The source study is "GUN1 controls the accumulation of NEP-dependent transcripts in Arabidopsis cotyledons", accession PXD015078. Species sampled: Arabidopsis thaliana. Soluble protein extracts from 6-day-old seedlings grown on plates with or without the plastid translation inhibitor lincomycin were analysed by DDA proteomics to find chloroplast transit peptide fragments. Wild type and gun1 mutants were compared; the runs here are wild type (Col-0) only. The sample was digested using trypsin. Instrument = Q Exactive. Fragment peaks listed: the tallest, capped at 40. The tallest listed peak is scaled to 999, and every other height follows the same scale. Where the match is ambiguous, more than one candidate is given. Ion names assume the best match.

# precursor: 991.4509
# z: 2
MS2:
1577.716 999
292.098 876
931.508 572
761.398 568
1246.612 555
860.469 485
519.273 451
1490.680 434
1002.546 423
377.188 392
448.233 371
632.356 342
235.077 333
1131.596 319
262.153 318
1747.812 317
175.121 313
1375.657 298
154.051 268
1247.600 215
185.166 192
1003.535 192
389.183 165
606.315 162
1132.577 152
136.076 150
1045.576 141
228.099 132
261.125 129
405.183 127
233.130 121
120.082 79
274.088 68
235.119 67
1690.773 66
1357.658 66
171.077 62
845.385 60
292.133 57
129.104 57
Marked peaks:
mz,ion
175.121,y1 +R
262.153,y2 +S
448.233,y3 +W
519.273,y4 +A
632.356,y5 +L
761.398,y6 +E
860.469,y7 +V
931.508,y8 +A
1002.546,y9 +A
1131.596,y10 +E
1246.612,y11 +D
1375.657,y12 +E
1490.680,y13 +D
1577.716,y14 +S
1747.812,y16 +GL
235.077,b2 +SM[+15.9949]
292.098,b3 +G
405.183,b4 +L
1357.658,y12-H2O
171.077,b2-CH4SO
228.099,b3-CH4SO
274.088,b3-H2O
377.188,a4
Match: SM[+15.9949]GLSDEDEAAVELAWSR
Conf.: 99%
Elemental formula: C82H128N22O33S | Theoretical neutral mass: 1980.8735 Da | Mass error: +6.9 ppm | Share of listed intensity explained: 79% | Backbone bonds with an ion: 16 of 17 | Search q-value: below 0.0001 | Order taken from the database: S1-M2